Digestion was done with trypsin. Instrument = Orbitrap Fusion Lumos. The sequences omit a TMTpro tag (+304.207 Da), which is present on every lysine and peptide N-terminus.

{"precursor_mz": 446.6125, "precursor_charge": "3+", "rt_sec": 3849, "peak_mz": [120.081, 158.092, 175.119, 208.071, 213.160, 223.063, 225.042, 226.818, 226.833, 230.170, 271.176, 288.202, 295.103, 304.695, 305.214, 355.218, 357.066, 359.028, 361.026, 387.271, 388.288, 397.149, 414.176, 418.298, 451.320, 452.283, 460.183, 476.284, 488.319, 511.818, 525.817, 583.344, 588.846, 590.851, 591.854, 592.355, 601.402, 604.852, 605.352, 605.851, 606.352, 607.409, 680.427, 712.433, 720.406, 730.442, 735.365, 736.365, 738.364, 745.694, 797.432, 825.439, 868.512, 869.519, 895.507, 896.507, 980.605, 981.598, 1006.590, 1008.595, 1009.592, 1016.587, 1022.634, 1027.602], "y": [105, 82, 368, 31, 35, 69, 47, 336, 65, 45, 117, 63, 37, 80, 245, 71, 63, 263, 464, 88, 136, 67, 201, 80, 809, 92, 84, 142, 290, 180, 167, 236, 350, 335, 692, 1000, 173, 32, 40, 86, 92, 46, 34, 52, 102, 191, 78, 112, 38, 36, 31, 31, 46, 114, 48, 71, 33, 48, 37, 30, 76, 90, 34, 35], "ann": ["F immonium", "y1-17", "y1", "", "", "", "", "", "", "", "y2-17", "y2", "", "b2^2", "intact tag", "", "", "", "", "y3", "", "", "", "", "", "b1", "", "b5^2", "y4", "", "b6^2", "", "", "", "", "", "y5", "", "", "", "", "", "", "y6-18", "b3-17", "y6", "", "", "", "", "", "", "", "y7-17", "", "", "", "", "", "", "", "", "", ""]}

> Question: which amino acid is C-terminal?
Arginine (R)

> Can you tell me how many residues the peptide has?
It contains 8 residues.

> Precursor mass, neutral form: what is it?
Computed: 1336.816 Da. Method: (m/z − 1.00728) × 3.

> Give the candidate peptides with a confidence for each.
FRELTVLR (0.99)

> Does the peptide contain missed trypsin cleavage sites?
Yes; the enzyme missed 1, after R2.

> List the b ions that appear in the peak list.
b1, b2, b5 and b6.

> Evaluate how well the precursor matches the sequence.
The m/z should be 446.6123 in theory, so the error is +0.4 ppm.